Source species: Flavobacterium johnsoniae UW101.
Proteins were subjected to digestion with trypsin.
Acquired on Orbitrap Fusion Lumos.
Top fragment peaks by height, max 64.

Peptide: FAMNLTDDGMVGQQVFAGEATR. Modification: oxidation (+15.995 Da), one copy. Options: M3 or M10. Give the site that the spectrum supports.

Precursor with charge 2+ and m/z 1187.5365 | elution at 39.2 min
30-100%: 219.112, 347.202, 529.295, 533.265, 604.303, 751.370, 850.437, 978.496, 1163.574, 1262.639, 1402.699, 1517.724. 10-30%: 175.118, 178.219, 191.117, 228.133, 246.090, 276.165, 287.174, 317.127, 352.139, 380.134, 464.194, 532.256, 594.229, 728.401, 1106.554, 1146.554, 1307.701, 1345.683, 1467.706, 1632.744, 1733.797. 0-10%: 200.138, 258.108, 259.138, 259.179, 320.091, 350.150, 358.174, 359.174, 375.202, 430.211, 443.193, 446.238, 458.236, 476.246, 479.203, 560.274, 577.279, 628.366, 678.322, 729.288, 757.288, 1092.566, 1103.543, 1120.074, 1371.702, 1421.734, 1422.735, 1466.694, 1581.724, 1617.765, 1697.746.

b4+ at 464.194, y14+ at 1466.694 and y15+ at 1581.724 can be matched with the modification on M10, but not with it on M3. Site = M10; peptide = FAMNLTDDGM(ox)VGQQVFAGEATR.

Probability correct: 99%
Peak annotations: 1163.574 -> y11+, 751.370 -> y7+, 1402.699 -> y14-CH4SO+, 533.265 -> y5+, 604.303 -> y6+, 219.112 -> b2+, 978.496 -> y9+, 1517.724 -> y15-CH4SO+, 850.437 -> y8+, 1262.639 -> y12+, 347.202 -> y3+, 1632.744 -> y16-CH4SO+, 246.090 -> internal-MN, 1733.797 -> y17-CH4SO+, 1106.554 -> y10+, 175.118 -> y1+, 191.117 -> a2+, 464.194 -> b4+, 317.127 -> internal-AMN, 276.165 -> y2+, 1345.683 -> y13-CH4SO+, 228.133 -> internal-NL, 1467.706 -> y14+ iso1, 1146.554 -> y11-NH3+, 359.174 -> internal-MNL, 458.236 -> y4-H2O+, 1466.694 -> y14+, 1581.724 -> y15+, 375.202 -> internal-QVF, 577.279 -> b5+, 430.211 -> internal-AMNL, 259.138 -> y2-NH3+, 200.138 -> internal-NL-CO, 446.238 -> internal-QVFA, 476.246 -> y4+, 678.322 -> b6+, 350.150 -> b3+, 258.108 -> internal-AGE, 320.091 -> internal-DGM(ox)